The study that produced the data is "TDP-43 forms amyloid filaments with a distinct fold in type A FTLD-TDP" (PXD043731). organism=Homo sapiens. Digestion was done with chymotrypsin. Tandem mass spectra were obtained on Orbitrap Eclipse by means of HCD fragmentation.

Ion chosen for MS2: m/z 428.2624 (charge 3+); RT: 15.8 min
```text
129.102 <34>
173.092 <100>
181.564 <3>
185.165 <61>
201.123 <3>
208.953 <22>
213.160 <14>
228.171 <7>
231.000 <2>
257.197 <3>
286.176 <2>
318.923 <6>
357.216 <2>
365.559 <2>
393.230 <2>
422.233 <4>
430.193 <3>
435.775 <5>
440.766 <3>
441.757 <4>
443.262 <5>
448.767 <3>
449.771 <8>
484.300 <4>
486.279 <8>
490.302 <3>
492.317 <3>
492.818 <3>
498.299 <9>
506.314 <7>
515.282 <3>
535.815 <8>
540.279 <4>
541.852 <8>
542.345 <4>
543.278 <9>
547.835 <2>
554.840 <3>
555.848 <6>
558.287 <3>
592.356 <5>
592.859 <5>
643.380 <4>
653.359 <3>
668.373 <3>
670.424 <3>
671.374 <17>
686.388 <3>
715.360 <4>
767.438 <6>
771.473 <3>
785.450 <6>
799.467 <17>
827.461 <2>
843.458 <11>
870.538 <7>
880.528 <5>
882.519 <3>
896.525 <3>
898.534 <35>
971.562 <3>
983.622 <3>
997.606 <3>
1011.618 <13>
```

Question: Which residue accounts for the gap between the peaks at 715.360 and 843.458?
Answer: Peak-to-peak difference 128.098; matches lysine (K), residue mass 128.095.

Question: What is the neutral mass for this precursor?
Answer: In daltons, 1281.765, from (m/z − 1.00728) × 3.

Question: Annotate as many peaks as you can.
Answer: 173.092 (y2+ +PG), 286.176 (y3+ +I), 715.360 (y7+), 843.458 (y8+ +K), 422.233 (y8++), 486.279 (y9++ +K), 535.815 (y10++ +V), 592.356 (y11++ +I), 213.160 (b2+ +VI), 997.606 (b9+), 555.848 (b10++ +I), 490.302 (b9-H2O++), 185.165 (a2+), 228.171 (int. VK), 257.197 (int. KK), 357.216 (int. KDI), 430.193 (int. GEKD), 443.262 (int. KKGE), 592.859 (y11++ iso1)

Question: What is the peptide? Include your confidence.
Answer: VIVKKGEKDIPG
Est. probability: 0.99

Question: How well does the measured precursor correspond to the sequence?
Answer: The calculated m/z equals 428.2625; accordingly, the error equals -0.2 ppm.

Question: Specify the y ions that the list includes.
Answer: y2, y3, y7, y8, y9, y10 and y11.

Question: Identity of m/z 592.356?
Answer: At m/z 592.356 the ion is y11++, which denotes the last 11 residues (IVKKGEKDIPG), charge 2+.

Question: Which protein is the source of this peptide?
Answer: Small ribosomal subunit protein eS6 (RPS6, P62753), residues 112 to 123.